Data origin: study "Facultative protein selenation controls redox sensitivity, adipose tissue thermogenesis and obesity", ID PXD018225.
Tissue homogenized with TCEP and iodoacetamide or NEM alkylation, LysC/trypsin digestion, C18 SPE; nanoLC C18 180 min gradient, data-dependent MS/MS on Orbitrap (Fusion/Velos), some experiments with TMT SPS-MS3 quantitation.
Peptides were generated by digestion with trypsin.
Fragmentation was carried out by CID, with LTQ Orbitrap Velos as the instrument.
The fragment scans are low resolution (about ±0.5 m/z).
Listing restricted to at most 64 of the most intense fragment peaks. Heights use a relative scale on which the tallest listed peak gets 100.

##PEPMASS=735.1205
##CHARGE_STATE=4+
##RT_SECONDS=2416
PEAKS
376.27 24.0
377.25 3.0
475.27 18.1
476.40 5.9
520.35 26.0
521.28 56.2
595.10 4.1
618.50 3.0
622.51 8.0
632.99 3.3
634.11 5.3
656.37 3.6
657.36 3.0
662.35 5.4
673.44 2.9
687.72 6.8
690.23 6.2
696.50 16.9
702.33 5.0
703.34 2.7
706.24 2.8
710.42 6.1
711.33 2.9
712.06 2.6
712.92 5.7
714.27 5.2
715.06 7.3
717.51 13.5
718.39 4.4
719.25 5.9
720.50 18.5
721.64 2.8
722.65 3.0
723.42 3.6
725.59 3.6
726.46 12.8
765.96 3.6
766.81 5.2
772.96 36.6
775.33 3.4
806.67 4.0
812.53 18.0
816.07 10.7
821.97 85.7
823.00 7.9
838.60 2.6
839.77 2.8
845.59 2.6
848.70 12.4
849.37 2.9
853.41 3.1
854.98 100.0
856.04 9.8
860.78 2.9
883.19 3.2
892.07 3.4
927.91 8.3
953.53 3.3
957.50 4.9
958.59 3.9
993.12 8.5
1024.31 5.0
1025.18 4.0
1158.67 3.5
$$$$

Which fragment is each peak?
mz,ion
376.27,y1
377.25,y1 isotope
475.27,y2
476.40,y2 isotope
622.51,y3
720.50,y4-NH3
721.64,y4-NH3 isotope
772.96,b20 3+
821.97,b21 3+
848.70,b14 2+
854.98,b22 3+
892.07,b15 2+
953.53,y6
993.12,b17 2+
1158.67,b20 2+

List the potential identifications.
1) (tmt)-VGHGEPSDRADVVM(ox)SMATDDFVK(tmt) [probable]
2) (tmt)-VGHGEPSDRADVVMSM(ox)ATDDFVK(tmt) [outside chance]
Too few site-determining ions to place the modification firmly.

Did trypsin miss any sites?
The count is 1, after R9.

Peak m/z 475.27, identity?
m/z: 475.27 | Ion: y2 | Description: the last 2 residues (VK), charge 1+

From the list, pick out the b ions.
b14, b15, b17, b20, b21 and b22.

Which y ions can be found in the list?
y1, y2, y3 and y6.